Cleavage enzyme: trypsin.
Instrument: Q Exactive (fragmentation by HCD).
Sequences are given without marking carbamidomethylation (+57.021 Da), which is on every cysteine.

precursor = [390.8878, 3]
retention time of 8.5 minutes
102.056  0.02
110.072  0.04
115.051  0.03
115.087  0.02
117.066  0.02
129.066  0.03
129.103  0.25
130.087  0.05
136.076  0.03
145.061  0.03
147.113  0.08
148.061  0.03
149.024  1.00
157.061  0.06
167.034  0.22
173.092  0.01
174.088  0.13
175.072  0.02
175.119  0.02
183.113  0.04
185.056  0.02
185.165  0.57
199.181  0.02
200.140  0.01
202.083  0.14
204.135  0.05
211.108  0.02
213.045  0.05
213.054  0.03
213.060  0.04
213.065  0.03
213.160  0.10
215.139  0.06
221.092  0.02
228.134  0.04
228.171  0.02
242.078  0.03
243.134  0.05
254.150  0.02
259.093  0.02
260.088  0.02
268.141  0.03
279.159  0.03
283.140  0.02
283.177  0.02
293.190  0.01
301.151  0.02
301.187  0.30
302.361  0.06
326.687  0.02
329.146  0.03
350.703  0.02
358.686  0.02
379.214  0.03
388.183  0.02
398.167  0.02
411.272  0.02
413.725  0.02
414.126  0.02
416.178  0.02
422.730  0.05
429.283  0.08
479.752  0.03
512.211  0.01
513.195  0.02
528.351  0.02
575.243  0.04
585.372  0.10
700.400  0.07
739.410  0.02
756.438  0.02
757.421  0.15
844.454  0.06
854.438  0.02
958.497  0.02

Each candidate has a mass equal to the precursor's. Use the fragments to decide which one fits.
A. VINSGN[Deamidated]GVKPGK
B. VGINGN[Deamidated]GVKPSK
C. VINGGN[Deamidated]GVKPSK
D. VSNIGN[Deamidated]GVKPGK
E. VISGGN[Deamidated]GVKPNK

Best fit: A
Matched ions (b and y): 16 for A, 1 for B, 6 for C, 12 for D and 8 for E.

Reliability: high
Assigned peaks: a2 at 185.17, y3 at 301.19, y1-H2O at 129.10, y8 at 757.42, b2 at 213.16, y6 at 585.37, y1 at 147.11, y4 at 429.28, y7 at 700.40, y9 at 844.45, y2 at 204.14, y9++ at 422.73, y1-NH3 at 130.09, y10++ at 479.75, internal-SGN[Deamidated]-H2O at 242.08, y8++ at 379.21, internal-GN[Deamidated]GV at 329.15, y3-H2O at 283.18, y10 at 958.50, y5 at 528.35, y4-H2O at 411.27, y9-H2O++ at 413.73, y7++ at 350.70, internal-SGN[Deamidated] at 260.09, y6++ at 293.19